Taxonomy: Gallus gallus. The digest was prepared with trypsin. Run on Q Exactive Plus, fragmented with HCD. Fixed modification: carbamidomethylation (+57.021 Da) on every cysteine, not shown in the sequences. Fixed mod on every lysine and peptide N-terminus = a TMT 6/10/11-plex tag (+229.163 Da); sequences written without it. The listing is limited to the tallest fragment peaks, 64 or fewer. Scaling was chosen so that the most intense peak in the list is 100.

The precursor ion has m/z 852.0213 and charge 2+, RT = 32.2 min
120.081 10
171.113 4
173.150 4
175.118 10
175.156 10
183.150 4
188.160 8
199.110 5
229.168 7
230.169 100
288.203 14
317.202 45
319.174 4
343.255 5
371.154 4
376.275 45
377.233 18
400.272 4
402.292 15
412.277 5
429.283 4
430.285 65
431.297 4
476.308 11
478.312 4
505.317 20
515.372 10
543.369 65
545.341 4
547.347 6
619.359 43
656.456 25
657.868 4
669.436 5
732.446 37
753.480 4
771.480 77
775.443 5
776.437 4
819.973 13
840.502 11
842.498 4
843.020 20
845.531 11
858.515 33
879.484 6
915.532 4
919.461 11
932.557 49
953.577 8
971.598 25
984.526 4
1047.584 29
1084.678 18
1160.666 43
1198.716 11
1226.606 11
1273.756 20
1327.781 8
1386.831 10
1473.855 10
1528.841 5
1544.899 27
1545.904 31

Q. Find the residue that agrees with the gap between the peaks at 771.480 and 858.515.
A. The spacing comes out at 87.035. That corresponds to serine (S), residue mass 87.032.

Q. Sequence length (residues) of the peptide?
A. It contains 11 residues.

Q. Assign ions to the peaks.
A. intact tag (230.17); b1 (317.20); y1 (376.28); a2 (402.29); b2-H2O (412.28); b2 (430.29); y2 (505.32); a3 (515.37); b3 (543.37); y3 (619.36); b4 (656.46); y4 (732.45); b5-H2O (753.48); b5 (771.48); b6-H2O (840.50); precursor-H2O++ (843.02); y5 (845.53); b6 (858.52); y6-NH3 (915.53); y6 (932.56); b7-H2O (953.58); b7 (971.60); y7 (1047.58); b8 (1084.68); y8 (1160.67); b9 (1198.72); y9 (1273.76); b10 (1327.78); y10 (1386.83)

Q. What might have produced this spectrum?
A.
#1 SLILDSIINEK (confidence 99%)

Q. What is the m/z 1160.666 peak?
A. The peak at m/z 1160.666 is assigned to y8, which represents the last 8 residues (LDSIINEK), charge 1+.

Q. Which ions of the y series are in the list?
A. y1, y2, y3, y4, y5, y6, y7, y8, y9 and y10.